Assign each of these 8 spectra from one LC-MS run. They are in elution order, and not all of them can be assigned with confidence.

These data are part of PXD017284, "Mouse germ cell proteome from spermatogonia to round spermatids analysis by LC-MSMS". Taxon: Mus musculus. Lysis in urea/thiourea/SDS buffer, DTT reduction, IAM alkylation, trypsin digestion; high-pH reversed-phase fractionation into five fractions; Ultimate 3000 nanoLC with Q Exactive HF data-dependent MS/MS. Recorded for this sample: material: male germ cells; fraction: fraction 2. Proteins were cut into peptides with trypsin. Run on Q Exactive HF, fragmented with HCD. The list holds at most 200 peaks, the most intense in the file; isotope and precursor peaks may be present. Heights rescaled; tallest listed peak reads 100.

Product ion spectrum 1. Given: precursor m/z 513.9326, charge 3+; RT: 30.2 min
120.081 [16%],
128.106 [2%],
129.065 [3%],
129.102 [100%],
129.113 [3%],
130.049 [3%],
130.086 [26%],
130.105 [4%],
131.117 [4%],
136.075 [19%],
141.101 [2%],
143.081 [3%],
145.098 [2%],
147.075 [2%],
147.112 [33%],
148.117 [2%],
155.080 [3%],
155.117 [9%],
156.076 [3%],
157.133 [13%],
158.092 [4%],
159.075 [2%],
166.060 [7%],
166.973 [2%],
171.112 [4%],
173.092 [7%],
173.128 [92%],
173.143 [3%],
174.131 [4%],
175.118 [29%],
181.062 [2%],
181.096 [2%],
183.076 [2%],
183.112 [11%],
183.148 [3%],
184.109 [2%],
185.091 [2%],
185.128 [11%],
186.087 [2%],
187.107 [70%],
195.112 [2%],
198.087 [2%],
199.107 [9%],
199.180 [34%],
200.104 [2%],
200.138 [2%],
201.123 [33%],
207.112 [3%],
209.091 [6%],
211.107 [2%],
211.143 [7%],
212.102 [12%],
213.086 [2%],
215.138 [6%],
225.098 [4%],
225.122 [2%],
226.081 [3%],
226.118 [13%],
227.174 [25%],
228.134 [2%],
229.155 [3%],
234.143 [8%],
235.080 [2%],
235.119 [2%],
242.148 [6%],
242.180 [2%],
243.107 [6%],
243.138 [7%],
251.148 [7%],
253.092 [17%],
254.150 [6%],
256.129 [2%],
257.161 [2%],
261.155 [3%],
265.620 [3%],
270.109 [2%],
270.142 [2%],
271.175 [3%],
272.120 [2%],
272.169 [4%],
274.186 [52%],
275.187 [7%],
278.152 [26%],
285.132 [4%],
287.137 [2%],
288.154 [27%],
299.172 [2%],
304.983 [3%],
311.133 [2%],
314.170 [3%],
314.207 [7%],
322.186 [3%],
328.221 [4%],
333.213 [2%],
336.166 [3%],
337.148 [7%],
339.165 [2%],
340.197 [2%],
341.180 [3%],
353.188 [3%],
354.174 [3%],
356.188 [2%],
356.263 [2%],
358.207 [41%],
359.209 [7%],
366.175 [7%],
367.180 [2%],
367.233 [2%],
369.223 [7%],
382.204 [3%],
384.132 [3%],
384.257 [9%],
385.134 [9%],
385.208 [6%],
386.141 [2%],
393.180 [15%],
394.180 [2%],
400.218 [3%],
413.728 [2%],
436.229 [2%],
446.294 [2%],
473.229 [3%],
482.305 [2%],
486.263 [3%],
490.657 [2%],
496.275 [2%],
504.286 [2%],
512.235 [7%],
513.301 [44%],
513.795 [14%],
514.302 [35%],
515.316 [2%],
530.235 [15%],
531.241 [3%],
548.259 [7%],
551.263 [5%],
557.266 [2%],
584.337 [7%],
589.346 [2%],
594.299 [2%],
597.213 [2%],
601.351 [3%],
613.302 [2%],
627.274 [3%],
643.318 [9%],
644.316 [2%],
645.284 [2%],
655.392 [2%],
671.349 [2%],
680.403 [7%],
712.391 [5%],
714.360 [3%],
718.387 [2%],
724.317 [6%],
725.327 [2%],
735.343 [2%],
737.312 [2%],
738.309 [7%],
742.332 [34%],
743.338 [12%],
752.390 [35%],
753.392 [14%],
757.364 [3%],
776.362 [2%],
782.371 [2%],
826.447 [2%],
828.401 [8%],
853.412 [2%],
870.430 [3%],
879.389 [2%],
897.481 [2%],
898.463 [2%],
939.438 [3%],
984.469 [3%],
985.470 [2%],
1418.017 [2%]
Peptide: KAALEAQNALHN(deam)MK, probability 0.99
Formula: C65H110N20O21S | Calculated mass: 1538.7875 Da | Explained intensity: 21% | From protein: CUGBP Elav-like family member 1 (Celf1, P28659) | Protein's organism: Mus musculus
Matched peaks: y1-H2O 129.102 | y1-NH3 130.086 | y1 147.112 | y1 isotope 148.117 | b2-NH3 183.112 | b2 200.138 | b3-NH3 254.150 | y4(2+) 265.620 | b3 271.175 | y2 278.152 | a4 356.263 | b4-NH3 367.233 | b4 384.257 | y3 393.180 | y3 isotope 394.180 | b8(2+) 413.728 | b5-NH3 496.275 | y4 530.235 | y4 isotope 531.241 | b6 584.337 | y5 643.318 | y5 isotope 644.316 | b7 712.391 | y6 714.360 | b8 826.447 | y7 828.401 | b9 897.481 | y8-NH3 939.438

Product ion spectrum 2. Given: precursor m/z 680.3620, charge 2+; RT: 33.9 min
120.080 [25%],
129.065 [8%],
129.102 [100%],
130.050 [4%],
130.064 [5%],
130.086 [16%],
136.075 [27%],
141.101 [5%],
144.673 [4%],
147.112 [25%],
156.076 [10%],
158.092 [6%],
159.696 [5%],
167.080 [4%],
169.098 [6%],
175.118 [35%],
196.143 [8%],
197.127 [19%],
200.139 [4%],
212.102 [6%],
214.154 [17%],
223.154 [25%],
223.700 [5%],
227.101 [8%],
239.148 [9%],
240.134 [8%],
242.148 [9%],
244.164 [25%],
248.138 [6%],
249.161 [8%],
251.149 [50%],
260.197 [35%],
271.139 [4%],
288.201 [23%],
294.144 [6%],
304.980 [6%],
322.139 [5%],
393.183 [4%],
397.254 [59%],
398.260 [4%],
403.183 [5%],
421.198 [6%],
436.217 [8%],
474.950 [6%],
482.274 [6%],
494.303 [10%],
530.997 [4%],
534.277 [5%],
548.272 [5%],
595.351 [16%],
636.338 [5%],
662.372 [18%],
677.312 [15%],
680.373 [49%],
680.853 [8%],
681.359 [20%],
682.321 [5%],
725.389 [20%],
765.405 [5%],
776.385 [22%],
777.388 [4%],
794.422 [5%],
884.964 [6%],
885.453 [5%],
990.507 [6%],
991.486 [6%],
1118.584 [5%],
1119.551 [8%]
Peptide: QIQTLVQ(deam)GTNTR, probability 0.70; or QIQTLVQGTN(deam)TR, probability 0.10
Matched peaks, taking the likeliest candidate: y1-NH3 158.092 | y1 175.118 | a2 214.154 | b2 242.148 | y5 548.272 | y6 677.312 | y7 776.385 | y7 isotope 777.388 | b7-H2O 794.422 | y9 990.507 | y10 1118.584

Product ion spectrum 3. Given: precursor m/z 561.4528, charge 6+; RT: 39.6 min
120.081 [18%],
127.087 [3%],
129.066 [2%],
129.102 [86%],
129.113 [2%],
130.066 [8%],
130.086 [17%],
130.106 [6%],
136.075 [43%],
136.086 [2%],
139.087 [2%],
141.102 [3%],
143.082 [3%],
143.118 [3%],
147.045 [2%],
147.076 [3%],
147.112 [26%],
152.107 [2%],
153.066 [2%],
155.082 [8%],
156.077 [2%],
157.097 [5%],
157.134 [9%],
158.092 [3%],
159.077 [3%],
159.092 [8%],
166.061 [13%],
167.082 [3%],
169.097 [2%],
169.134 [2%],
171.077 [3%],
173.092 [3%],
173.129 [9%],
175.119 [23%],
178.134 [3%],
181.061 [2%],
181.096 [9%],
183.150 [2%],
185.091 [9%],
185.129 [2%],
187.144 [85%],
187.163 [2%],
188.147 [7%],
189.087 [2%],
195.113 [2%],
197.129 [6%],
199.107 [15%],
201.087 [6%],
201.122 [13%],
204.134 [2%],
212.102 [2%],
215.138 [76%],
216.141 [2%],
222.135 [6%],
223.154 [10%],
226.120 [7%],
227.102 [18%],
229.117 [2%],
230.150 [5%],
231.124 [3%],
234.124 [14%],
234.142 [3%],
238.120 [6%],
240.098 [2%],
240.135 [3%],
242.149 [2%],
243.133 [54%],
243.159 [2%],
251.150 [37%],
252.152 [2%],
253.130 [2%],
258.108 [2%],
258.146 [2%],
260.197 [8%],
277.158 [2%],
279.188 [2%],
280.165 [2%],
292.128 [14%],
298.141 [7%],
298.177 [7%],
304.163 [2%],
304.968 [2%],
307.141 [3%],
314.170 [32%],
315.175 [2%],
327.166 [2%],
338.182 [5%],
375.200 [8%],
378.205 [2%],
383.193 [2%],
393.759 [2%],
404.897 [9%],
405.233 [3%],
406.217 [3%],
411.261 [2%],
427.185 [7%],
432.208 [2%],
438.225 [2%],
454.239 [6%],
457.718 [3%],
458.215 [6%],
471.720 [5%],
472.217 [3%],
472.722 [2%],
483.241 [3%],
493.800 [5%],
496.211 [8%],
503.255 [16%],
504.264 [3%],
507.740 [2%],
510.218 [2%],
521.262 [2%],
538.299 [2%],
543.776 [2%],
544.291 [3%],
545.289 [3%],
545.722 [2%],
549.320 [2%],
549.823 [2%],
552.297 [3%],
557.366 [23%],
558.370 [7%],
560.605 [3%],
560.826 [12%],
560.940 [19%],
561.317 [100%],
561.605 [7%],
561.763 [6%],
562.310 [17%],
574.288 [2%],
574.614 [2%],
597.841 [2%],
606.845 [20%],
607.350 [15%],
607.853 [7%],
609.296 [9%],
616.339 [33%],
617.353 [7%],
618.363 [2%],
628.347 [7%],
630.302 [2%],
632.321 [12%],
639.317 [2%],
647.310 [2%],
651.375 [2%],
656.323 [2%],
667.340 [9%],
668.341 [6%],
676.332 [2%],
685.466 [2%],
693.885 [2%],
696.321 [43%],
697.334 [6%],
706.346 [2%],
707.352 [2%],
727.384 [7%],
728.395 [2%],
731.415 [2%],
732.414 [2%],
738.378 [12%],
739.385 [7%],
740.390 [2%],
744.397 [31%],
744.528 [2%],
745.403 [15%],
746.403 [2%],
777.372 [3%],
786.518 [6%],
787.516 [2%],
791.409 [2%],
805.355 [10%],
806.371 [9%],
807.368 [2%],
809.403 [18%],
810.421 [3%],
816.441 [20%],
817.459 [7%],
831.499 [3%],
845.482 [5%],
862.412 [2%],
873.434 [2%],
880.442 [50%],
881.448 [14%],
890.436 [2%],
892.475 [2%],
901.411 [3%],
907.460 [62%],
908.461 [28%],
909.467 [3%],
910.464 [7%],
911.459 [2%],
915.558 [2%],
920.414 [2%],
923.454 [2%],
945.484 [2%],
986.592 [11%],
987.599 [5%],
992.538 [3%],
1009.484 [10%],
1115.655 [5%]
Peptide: LHSEKPQPSSWKEDAPGTSSPEAETKPSLLK picked at isotope +2, probability 0.85
Formula: C147H233N39O51 | Calculated mass: 3360.6838 Da | Explained intensity: 28% | From protein: Zinc finger CW-type PWWP domain protein 1 (Zcwpw1, Q6IR42) | Protein's organism: Mus musculus
Matched peaks: y1-H2O 129.102 | y1-NH3 130.086 | y1 147.112 | immonium W 159.092 | y3(2+) 187.144 | a2 223.154 | int APG 226.120 | b2 251.150 | b2 isotope 252.152 | y2 260.197 | y5(2+) 279.188 | int PSL-H2O 280.165 | int PEA 298.141 | int PSL 298.177 | int APGT 327.166 | b3 338.182 | y7(2+) 393.759 | y11(3+) 404.897 | y11(3+) isotope 405.233 | int PSLL 411.261 | int PEAE 427.185 | y9(2+) 493.800 | y10-H2O(2+) 549.320 | y10-H2O(2+) isotope 549.823 | y5 557.366 | y5 isotope 558.370 | b15(3+) 574.288 | y11-H2O(2+) 597.841 | y11(2+) 606.845 | y11(2+) isotope 607.350 | y11(2+) 2nd isotope 607.853 | b11(2+) 639.317 | int PEAETK 656.323 | y6 685.466 | y13(2+) 693.885 | y14(2+) 744.397 | y7 786.518 | y7 isotope 787.516 | y8 915.558 | y9 986.592 | y9 isotope 987.599

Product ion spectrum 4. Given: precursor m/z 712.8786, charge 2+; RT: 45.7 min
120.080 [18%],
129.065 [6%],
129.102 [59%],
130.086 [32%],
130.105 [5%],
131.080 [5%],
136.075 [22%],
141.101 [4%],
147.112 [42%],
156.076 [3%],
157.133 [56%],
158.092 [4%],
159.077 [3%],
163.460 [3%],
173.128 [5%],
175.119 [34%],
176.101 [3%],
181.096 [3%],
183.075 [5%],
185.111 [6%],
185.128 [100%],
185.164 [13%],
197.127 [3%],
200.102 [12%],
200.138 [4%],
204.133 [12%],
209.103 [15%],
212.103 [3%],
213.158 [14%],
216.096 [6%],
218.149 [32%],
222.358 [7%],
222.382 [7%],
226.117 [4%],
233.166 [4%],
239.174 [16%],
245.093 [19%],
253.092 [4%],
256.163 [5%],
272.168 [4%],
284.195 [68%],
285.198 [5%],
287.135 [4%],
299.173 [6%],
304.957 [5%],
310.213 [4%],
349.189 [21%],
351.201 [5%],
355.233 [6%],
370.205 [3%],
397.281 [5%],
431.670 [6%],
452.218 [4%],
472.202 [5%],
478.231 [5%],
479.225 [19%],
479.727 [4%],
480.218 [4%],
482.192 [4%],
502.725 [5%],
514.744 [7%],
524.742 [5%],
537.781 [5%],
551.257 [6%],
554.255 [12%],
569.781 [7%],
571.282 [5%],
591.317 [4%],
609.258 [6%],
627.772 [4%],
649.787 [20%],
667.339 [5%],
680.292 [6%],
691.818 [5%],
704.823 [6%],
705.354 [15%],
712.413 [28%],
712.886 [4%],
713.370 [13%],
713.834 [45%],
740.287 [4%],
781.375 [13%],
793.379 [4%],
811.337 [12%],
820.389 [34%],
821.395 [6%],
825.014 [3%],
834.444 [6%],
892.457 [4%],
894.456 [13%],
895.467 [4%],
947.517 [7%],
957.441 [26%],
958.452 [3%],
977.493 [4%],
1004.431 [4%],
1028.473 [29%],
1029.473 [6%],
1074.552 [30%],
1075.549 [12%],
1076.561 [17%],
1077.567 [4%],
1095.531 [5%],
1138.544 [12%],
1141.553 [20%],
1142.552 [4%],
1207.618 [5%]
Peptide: ALVIAHN(deam)NIEMAK, probability 0.90; or ALVIAHNN(deam)IEMAK, probability 0.05
Formula: C62H105N17O19S | Calculated mass: 1423.7493 Da | Explained intensity: 55% | From protein: E3 ubiquitin-protein ligase CBL (Cbl, P22682) | Protein's organism: Mus musculus
Matched peaks, taking the likeliest candidate: y1-H2O 129.102 | y1-NH3 130.086 | y1-H2O isotope 130.105 | y1 147.112 | a2 157.133 | b2 185.128 | int LV-CO 185.164 | y2-H2O 200.138 | int AH 209.103 | int LV 213.158 | y2 218.149 | int HN(deam) 253.092 | b3 284.195 | b3 isotope 285.198 | y3 349.189 | b4 397.281 | int N(deam)NIE 472.202 | y4 478.231 | y8(2+) 479.225 | y8(2+) isotope 479.727 | int HN(deam)NI 480.218 | y9(2+) 514.744 | y10(2+) 571.282 | y5 591.317 | y6 705.354 | y7 820.389 | y7 isotope 821.395 | b8 834.444 | b9 947.517 | y8 957.441 | y8 isotope 958.452 | y9 1028.473 | y9 isotope 1029.473 | b10 1076.561 | b10 isotope 1077.567 | y10 1141.553 | y10 isotope 1142.552 | b11 1207.618

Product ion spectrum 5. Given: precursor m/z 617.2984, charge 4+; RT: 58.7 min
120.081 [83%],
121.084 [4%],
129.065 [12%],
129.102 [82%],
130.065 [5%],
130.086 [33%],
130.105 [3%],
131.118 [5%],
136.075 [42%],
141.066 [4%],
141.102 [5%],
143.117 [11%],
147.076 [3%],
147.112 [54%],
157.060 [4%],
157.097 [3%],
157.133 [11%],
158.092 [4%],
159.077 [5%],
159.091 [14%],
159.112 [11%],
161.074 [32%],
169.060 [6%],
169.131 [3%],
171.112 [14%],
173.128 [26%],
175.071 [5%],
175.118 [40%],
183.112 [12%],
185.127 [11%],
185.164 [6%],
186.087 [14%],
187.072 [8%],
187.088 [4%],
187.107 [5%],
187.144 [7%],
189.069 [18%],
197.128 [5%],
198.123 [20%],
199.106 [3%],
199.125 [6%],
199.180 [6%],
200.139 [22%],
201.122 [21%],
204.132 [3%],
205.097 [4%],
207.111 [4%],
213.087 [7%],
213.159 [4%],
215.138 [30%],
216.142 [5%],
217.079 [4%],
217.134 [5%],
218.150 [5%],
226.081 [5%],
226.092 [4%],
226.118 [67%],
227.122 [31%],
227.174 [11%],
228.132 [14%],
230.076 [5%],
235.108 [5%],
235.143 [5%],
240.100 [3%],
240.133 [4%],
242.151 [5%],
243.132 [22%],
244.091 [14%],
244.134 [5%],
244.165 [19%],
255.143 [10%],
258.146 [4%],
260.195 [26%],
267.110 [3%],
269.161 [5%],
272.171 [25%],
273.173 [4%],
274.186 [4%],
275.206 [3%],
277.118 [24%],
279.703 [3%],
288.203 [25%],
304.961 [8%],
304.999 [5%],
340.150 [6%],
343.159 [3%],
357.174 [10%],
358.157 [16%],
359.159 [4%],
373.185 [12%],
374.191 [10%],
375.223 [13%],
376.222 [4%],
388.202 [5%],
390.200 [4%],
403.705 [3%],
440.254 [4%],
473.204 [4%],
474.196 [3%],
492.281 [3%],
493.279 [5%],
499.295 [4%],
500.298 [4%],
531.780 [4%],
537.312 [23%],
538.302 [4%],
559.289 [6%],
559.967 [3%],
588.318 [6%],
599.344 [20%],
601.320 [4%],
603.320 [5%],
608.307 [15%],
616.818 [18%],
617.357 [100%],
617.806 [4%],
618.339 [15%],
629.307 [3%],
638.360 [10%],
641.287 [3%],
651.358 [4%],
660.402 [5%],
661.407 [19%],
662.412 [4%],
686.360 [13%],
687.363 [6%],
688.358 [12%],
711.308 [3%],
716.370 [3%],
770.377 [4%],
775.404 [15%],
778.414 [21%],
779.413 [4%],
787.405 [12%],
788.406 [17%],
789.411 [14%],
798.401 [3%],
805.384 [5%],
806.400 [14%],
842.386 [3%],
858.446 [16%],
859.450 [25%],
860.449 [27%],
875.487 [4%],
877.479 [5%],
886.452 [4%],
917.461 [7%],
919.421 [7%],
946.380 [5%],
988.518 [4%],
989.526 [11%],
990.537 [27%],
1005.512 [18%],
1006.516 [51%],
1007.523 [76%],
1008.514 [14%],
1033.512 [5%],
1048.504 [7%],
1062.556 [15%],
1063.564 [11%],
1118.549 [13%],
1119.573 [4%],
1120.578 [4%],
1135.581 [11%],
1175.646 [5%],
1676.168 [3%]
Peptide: GMEN(deam)LDKDNSSVLSSIHSEFKK, probability 0.30; or GMENLDKDN(deam)SSVLSSIHSEFKK, probability 0.25
Matched peaks, taking the likeliest candidate: immonium F 120.081 | immonium F isotope 121.084 | y1-H2O 129.102 | y1-NH3 130.086 | y1-H2O isotope 130.105 | y1 147.112 | a2 161.074 | b2 189.069 | y2 275.206 | y6(2+) 388.202 | y9(2+) 531.780 | y10(2+) 588.318 | y5 638.360 | y13-NH3(2+) 716.370 | y6 775.404 | y18-H2O(2+) 1008.514 | y9 1062.556 | y9 isotope 1063.564 | y10 1175.646

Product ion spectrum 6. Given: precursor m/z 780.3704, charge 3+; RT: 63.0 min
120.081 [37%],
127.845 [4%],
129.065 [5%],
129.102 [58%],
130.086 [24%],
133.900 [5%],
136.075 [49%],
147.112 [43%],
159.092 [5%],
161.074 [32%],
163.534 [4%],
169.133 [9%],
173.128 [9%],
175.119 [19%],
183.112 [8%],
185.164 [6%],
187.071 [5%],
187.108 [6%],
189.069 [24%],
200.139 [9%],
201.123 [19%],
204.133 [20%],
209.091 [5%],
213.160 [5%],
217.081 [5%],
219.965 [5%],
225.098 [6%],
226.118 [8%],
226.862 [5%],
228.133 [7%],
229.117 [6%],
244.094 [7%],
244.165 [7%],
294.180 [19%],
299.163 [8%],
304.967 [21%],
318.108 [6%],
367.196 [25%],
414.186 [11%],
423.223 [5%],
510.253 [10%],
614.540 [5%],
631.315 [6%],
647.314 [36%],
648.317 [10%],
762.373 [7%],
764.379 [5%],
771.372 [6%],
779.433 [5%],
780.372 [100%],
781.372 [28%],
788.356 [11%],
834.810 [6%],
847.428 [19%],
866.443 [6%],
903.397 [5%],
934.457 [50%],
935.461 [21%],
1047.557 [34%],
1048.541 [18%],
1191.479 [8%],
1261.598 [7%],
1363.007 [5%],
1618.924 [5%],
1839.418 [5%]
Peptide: GMENLDKDNSSVLSSIHSEFK picked at isotope +2, probability 0.99
Formula: C98H157N27O37S | Calculated mass: 2336.0954 Da | Explained intensity: 56% | From protein: Gene model 773, (NCBI) (Gm773, Q3TML4) | Protein's organism: Mus musculus
Matched peaks: immonium F 120.081 | y1-H2O 129.102 | y1-NH3 130.086 | y1 147.112 | a2 161.074 | int LS-CO 173.128 | int LS-H2O 183.112 | int VL-CO 185.164 | int SV 187.108 | b2 189.069 | int NL-CO 200.139 | int LS 201.123 | int VL 213.160 | int SE 217.081 | int HS 225.098 | int NL 228.133 | int LD 229.117 | int EN 244.094 | y2 294.180 | b3 318.108 | y3 423.223 | y4 510.253 | y5 647.314 | y5 isotope 648.317 | b7 788.356 | y7 847.428 | b8 903.397 | y8 934.457 | y8 isotope 935.461 | y9 1047.557 | b11 1191.479

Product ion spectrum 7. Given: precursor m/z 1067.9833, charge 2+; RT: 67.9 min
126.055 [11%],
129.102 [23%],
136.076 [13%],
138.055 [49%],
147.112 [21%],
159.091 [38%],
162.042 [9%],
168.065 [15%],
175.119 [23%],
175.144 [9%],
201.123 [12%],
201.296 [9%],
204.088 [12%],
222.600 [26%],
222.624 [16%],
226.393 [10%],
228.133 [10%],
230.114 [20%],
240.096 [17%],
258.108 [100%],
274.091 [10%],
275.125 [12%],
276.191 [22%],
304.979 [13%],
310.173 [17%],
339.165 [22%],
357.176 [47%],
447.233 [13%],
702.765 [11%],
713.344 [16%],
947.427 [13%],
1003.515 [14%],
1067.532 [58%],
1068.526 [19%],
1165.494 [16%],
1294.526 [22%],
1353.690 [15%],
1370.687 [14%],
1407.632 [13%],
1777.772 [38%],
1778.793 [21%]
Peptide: QEVPSWLESMAYEHHYK picked at isotope +1, probability 0.99
Formula: C97H136N24O29S | Calculated mass: 2132.9626 Da | Explained intensity: 53% | From protein: ATP-dependent RNA helicase DDX3Y (Ddx3y, Q62095) | Protein's organism: Mus musculus
Matched peaks: y1-H2O 129.102 | immonium Y 136.076 | y1 147.112 | immonium W 159.091 | a2 230.114 | b2-H2O 240.096 | b2 258.108 | int HH 275.125 | y2 310.173 | b3-H2O 339.165 | b3 357.176 | y3 447.233 | y5 713.344 | y7 947.427 | y9 1165.494 | y10 1294.526 | y11 1407.632 | y14 1777.772

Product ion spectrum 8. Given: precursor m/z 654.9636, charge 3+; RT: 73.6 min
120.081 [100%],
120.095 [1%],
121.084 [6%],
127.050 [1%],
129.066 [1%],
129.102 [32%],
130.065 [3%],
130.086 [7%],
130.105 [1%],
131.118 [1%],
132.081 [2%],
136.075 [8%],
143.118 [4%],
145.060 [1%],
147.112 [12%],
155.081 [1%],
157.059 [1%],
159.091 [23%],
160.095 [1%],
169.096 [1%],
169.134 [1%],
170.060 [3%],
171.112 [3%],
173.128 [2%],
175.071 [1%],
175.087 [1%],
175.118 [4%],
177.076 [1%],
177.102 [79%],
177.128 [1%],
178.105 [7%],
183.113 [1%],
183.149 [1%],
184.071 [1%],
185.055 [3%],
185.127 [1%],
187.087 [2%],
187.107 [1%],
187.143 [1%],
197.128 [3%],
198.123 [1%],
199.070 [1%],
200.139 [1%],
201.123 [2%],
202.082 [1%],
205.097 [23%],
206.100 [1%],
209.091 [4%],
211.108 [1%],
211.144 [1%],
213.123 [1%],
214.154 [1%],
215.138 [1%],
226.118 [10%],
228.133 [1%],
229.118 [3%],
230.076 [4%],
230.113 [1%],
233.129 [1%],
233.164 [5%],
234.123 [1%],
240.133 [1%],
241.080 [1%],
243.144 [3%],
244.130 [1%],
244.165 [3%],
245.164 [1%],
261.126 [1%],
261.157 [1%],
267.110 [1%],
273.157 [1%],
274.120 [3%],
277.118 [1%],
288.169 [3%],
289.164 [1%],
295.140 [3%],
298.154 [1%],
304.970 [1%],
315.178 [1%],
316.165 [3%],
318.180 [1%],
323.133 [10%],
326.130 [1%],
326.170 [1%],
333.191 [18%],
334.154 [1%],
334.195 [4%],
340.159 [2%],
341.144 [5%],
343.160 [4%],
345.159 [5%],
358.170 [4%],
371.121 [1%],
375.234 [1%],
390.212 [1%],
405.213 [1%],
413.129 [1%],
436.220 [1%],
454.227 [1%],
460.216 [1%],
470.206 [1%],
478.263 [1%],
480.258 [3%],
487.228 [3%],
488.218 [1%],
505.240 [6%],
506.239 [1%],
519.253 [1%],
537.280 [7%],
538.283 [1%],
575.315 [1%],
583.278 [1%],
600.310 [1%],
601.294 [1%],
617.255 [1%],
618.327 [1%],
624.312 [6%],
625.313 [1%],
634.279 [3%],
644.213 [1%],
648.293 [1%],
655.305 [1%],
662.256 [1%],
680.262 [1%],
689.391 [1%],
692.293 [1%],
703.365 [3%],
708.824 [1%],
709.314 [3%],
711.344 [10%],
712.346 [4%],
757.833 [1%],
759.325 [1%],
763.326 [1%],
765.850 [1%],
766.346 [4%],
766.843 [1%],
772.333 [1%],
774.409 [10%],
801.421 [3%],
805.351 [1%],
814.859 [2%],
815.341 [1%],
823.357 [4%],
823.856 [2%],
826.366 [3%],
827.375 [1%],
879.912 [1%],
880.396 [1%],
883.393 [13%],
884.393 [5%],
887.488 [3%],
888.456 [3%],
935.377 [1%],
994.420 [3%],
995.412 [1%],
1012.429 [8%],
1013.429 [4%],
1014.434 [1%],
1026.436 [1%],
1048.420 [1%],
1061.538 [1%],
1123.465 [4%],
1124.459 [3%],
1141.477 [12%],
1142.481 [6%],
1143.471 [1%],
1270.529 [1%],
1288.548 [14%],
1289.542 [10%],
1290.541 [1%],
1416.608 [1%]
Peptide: GFLN(deam)NKFEEGDSSGFWK, probability 0.65; or GFLNN(deam)KFEEGDSSGFWK, probability 0.30
From protein: ATP-dependent RNA helicase DDX4 (Ddx4, Q61496) | Protein's organism: Mus musculus
Matched peaks, taking the likeliest candidate: immonium F 120.081 | immonium F isotope 121.084 | int SG-H2O 127.050 | y1-H2O 129.102 | y1-NH3 130.086 | y1-H2O isotope 130.105 | int SG 145.060 | y1 147.112 | int SS-H2O 157.059 | immonium W 159.091 | immonium W isotope 160.095 | int SS 175.071 | a2 177.102 | a2 isotope 178.105 | b2-H2O 187.087 | int LN(deam)-CO 201.123 | int N(deam)N-CO 202.082 | b2 205.097 | b2 isotope 206.100 | int LN(deam) 229.118 | int N(deam)N 230.076 | int FL-CO 233.164 | int NK 243.144 | int FL 261.157 | int FE 277.118 | y2-NH3 316.165 | b3 318.180 | y2 333.191 | int FW 334.154 | y2 isotope 334.195 | int LN(deam)N 343.160 | int N(deam)NK 358.170 | int NKF 390.212 | int KFE 405.213 | y3 480.258 | int N(deam)NKF 505.240 | int N(deam)NKF isotope 506.239 | int NKFE 519.253 | y4 537.280 | y4 isotope 538.283 | y5 624.312 | y5 isotope 625.313 | y12(2+) 708.824 | y6 711.344 | y6 isotope 712.346 | y13(2+) 765.850 | y14(2+) 823.357 | y14(2+) isotope 823.856 | y7 826.366 | y7 isotope 827.375 | y8 883.393 | y8 isotope 884.393 | y9-H2O 994.420 | y9 1012.429 | y9 isotope 1013.429 | y9 2nd isotope 1014.434 | y10-H2O 1123.465 | y10-H2O isotope 1124.459 | y10 1141.477 | y10 isotope 1142.481 | y11-H2O 1270.529 | y11 1288.548 | y11 isotope 1289.542 | y11 2nd isotope 1290.541